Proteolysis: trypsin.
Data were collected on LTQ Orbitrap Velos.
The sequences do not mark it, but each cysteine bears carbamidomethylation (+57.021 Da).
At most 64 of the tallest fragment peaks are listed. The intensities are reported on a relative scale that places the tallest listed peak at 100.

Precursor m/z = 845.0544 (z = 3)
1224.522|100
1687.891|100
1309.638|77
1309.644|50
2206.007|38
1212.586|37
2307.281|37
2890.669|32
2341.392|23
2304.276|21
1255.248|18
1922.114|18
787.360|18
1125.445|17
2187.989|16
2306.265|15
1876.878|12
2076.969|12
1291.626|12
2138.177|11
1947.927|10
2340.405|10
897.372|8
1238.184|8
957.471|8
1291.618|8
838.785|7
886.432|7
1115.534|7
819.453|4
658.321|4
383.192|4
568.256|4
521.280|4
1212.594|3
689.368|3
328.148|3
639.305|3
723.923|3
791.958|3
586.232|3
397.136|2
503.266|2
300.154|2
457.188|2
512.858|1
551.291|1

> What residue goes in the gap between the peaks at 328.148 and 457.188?
With a residue mass of 129.043, glutamate (E) matches the gap of 129.040.

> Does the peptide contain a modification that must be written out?
Yes - acetylation on the N-terminus and oxidation on M10.

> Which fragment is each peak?
300.154: a3, 328.148: b3, 457.188: b4, 568.256: int. PHSM(ox)V, 586.232: b5, 658.321: y5, 787.360: y6, 886.432: y7, 957.471: y8, 1115.534: y10, 1125.445: b10, 1212.586: y11, 1224.522: b11, 1291.626: y12-H2O, 1309.638: y12, 1876.878: y17, 1947.927: y18, 2076.969: y19, 2187.989: y20-H2O, 2206.007: y20

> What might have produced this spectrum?
(ac)-ADVEEAPHSM(ox)VPPGTAVEEEQPR
Certainty: 99%

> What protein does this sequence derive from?
Eukaryotic translation initiation factor 3 subunit B (LOC112284860, A9SWR2), residues 2 to 24.

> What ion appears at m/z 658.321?
m/z 658.321 is y5: the last 5 residues (EEQPR), charge 1+.

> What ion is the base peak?
m/z 1224.522 is assigned as b11, that is, the first 11 residues (ADVEEAPHSMV), charge 1+.